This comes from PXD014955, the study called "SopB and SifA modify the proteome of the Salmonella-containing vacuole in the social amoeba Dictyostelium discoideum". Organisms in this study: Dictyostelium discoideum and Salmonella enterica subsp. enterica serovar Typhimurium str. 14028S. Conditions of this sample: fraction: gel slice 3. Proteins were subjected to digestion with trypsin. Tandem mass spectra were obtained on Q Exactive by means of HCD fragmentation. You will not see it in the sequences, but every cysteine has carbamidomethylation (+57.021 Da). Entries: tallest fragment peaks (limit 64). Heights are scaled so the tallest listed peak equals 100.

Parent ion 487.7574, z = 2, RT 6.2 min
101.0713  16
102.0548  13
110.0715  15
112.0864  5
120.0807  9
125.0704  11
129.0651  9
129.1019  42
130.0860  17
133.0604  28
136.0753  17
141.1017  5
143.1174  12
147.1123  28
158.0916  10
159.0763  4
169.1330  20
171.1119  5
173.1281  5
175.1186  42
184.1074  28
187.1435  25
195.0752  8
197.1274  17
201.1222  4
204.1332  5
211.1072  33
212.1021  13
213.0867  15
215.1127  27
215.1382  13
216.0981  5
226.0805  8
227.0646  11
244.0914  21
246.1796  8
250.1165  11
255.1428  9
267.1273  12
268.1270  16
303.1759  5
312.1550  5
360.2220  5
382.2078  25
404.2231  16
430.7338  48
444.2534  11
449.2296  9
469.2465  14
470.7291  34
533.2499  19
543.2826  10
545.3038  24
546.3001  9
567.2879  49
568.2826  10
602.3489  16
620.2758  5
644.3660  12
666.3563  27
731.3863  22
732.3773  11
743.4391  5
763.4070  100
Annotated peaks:
- imm. R-NH3, 112.0864
- imm. Y, 136.0753
- y(1)-NH3, 158.0916
- y(1), 175.1186
- a(2), 184.1074
- b(2)-NH3, 195.0752
- b(2), 212.1021
- y(3), 303.1759
- y(7)^2, 382.2078
- y(4), 404.2231
- y(8)^2, 430.7338
- y(5), 567.2879
- y(6), 666.3563
- y(7), 763.4070
Candidate: NPPVYTGAR, confident
Calculated monoisotopic mass: 973.4981 Da; Bond coverage: 7 of 8; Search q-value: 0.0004; From protein: Integrin beta-like protein E (sibE, Q54JA3); Protein's organism: Dictyostelium discoideum; Stretches of unproven order: G7-A8